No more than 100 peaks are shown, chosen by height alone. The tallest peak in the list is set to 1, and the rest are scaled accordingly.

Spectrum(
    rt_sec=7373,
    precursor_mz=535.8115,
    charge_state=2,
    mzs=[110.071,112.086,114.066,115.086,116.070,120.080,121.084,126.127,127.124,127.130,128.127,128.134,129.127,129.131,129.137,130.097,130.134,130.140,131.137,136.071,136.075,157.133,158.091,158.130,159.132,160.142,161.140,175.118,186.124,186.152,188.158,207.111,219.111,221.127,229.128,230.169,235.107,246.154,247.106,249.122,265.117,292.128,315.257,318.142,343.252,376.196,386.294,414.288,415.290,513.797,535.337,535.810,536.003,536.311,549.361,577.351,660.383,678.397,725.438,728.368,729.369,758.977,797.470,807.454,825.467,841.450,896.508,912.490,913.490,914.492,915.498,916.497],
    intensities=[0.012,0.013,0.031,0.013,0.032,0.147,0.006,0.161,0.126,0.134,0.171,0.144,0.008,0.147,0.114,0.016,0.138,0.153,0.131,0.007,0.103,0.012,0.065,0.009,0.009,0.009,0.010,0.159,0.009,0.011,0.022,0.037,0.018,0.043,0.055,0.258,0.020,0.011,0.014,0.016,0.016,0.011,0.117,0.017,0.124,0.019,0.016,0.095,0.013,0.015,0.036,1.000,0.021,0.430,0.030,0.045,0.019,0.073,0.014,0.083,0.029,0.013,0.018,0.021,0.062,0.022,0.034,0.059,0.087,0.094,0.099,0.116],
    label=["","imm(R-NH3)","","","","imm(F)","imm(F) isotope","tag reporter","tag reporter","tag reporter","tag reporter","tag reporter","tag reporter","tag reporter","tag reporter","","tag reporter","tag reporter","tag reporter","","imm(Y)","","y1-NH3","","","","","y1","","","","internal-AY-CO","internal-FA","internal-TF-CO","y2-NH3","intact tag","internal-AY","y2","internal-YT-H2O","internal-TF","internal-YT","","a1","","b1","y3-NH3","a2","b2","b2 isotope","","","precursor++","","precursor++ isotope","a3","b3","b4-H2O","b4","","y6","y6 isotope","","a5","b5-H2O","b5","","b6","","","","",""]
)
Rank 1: [TMT6plex]-IAYTFAR, probability 99%
PTMs: a TMT 6/10/11-plex tag on the N-terminus
Intensity explained: 85%
Bond coverage: 6 of 6
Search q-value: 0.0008
Taxon: Rattus norvegicus
Precursor neutral mass: 1069.608 Da
Stretches of unproven order: none

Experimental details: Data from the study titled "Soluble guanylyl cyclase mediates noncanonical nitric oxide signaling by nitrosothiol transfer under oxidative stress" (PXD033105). Species listed for the study: Mus musculus and Rattus norvegicus. Proteolysis was carried out with trypsin. Mass spectrometer used: Q Exactive HF.